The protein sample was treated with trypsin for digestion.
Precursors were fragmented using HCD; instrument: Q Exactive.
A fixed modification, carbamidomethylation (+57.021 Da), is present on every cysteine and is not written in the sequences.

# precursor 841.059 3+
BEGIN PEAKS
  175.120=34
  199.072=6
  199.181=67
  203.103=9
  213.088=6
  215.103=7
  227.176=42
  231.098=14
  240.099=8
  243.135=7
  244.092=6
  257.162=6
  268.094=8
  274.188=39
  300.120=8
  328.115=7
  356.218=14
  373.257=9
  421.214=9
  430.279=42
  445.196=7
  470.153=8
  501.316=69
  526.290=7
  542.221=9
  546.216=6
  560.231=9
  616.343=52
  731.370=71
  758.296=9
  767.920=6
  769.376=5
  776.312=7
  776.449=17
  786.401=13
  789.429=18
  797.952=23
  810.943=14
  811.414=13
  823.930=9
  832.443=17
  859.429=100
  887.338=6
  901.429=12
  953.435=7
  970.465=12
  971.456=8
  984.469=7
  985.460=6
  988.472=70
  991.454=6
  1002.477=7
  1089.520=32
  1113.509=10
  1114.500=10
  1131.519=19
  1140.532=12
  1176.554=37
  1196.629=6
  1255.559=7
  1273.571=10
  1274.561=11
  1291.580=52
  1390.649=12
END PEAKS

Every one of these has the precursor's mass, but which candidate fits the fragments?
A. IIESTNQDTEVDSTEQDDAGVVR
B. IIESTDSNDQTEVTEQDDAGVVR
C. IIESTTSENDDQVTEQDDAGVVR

A

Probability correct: 0.99
Assigned peaks: y1 at 175.120, a2 at 199.181, internal TE-CO at 203.103, internal TE-H2O at 213.088, internal VD at 215.103, b2 at 227.176, internal TE at 231.098, internal IE at 243.135, internal QD at 244.092, y2-NH3 at 257.162, y2 at 274.188, b3 at 356.218, y3 at 373.257, y8-H2O²⁺ at 421.214, y4 at 430.279, internal DTEV at 445.196, y5 at 501.316, b5-H2O at 526.290, y6 at 616.343, y7 at 731.370, b7-NH3 at 769.376, b7 at 786.401, y8 at 859.429, b8 at 901.429, y9-H2O at 970.465, b9-H2O at 984.469, y9 at 988.472, b9 at 1002.477, y10 at 1089.520, b10-H2O at 1113.509, b10-NH3 at 1114.500, b10 at 1131.519, y11 at 1176.554, y12-H2O at 1273.571, y12-NH3 at 1274.561, y12 at 1291.580, y13 at 1390.649